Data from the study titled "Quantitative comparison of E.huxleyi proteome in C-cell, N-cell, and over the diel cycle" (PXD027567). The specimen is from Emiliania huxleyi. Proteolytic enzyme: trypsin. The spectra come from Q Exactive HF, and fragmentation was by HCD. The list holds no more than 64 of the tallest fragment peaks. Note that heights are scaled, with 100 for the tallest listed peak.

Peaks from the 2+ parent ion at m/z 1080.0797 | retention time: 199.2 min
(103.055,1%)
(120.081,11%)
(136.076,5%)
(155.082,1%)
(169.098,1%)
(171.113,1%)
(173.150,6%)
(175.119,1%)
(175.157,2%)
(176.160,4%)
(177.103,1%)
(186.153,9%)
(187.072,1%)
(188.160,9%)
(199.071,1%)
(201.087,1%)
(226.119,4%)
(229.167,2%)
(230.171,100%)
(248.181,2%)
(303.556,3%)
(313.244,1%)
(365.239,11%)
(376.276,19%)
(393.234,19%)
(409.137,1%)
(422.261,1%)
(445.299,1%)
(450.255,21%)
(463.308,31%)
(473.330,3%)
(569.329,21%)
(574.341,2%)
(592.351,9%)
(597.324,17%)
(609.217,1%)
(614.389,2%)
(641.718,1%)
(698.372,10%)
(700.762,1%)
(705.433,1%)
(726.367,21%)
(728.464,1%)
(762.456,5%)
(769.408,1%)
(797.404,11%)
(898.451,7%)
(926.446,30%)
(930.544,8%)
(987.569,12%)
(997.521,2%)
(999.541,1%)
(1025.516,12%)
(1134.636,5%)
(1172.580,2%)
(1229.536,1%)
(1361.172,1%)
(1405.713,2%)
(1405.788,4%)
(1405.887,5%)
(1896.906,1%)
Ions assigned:
  376.28 y1+ +K[TMT6plex]
  463.31 y2+ +S
  592.35 y3+ +E
  705.43 y4+ +L
  762.46 y5+ +G
  930.54 y7+ +PA
  987.57 y8+ +G
  1134.64 y9+ +F
  393.23 b1+ +[TMT6plex]-Y
  450.26 b2+ +G
  597.32 b3+ +F
  726.37 b4+ +E
  797.40 b5+ +A
  926.45 b6+ +E
  1025.52 b7+ +V
  1172.58 b8+ +F
  445.30 y2-H2O+
  574.34 y3-H2O+
  365.24 a1+
  422.26 a2+
  569.33 a3+
  698.37 a4+
  769.41 a5+
  898.45 a6+
  997.52 a7+
  155.08 GP internal
  169.10 PA internal
  171.11 GL internal
  201.09 EA internal
  226.12 GPA internal
  120.08 imm. F
  136.08 imm. Y
  230.17 intact tag
Candidate: [TMT6plex]-YGFEAEVFGPAGLESK[TMT6plex], 99%
Elemental formula: C95[13C]8H153N19[15N]2O29 | Calculated mass: 2158.1352 Da | Precursor mass error: +4.5 ppm | Share of listed intensity explained: 85% | Cleavages seen: 14 of 15 | Order not fixed by the main ion series: P10-A11